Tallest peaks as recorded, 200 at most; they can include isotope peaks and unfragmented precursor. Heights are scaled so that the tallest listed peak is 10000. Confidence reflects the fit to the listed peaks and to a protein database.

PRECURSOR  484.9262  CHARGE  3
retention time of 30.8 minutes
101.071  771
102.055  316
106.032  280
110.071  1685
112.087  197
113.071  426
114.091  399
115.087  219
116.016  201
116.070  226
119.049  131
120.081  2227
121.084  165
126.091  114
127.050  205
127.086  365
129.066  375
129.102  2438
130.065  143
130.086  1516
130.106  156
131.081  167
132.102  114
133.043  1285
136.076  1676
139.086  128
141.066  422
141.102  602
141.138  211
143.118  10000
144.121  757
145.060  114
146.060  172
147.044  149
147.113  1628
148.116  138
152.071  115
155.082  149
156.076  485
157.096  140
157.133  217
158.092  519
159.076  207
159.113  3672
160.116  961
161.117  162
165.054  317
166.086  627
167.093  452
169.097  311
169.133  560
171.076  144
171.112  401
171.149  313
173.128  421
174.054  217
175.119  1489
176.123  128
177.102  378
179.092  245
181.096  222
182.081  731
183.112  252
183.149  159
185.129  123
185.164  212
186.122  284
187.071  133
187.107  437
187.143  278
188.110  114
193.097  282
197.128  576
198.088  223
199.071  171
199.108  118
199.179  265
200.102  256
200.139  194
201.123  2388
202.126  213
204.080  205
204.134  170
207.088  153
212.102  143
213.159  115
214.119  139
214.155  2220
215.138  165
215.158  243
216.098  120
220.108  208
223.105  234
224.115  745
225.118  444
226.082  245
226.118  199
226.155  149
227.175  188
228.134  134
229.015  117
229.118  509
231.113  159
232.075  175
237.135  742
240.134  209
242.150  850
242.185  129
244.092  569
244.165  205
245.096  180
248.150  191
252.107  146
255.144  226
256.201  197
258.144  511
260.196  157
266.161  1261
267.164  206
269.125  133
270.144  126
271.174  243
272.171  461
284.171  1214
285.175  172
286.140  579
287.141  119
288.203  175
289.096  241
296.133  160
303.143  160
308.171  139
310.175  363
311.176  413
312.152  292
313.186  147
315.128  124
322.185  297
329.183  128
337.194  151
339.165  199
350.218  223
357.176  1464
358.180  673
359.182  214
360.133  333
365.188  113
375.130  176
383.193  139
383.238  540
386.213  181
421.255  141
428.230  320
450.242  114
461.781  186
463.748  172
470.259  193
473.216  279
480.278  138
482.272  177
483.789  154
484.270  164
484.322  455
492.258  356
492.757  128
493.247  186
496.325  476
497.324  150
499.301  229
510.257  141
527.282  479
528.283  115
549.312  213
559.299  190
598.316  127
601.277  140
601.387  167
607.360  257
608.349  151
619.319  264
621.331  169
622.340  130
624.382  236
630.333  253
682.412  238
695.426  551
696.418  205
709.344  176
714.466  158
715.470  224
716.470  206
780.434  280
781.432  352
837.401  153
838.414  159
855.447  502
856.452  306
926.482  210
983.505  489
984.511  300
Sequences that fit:
#1 (cam)-LADIGAC(cam)AQIVHK, 90%
PTMs: carbamidomethylation on the N-terminus and carbamidomethylation on C7; Chemical formula: C62H105N19O19S; Share of listed intensity explained: 44%; Bonds covered: 12 of 12; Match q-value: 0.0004; Residues whose order the peaks leave open: none
Interpreted peaks: 143.118 -> a1 | 129.102 -> y1-18 | 214.155 -> a2 | 110.071 -> imm. H | 147.113 -> y1 | 130.086 -> y1-17 | 357.176 -> b3 | 133.043 -> imm. C(cam) | 266.161 -> y2-18 | 284.171 -> y2 | 242.150 -> b2 | 101.071 -> imm. Q | 144.121 -> a1 iso1 | 358.180 -> b3 iso1 | 286.140 -> int. DIG | 695.426 -> y6 | 383.238 -> y3 | 855.447 -> y7 | 983.505 -> y9 | 527.282 -> b5 | 496.325 -> y4 | 171.112 -> b1 | 492.258 -> y9^2 | 360.133 -> int. C(cam)AQ | 428.230 -> y7^2 | 856.452 -> y7 iso1 | 984.511 -> y9 iso1 | 473.216 -> int. C(cam)AQI | 607.360 -> y5-17 | 215.158 -> a2 iso1 | 289.096 -> int. GAC(cam) | 624.382 -> y5 | 350.218 -> int. IVH | 359.182 -> b3 iso2 | 926.482 -> y8 | 267.164 -> y2-18 iso1 | 339.165 -> b3-18 | 470.259 -> b4 | 463.748 -> y8^2 | 285.175 -> y2 iso1 | 838.414 -> y7-17 | 130.106 -> y1-18 iso1 | 497.324 -> y4 iso1 | 313.186 -> int. AQI | 148.116 -> y1 iso1 | 492.757 -> y9^2 iso1 | 329.183 -> a3 | 598.316 -> b6 | 287.141 -> int. DIG iso1 | 528.283 -> b5 iso1

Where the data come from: Protease for the digest: trypsin. Method used for fragmentation: HCD.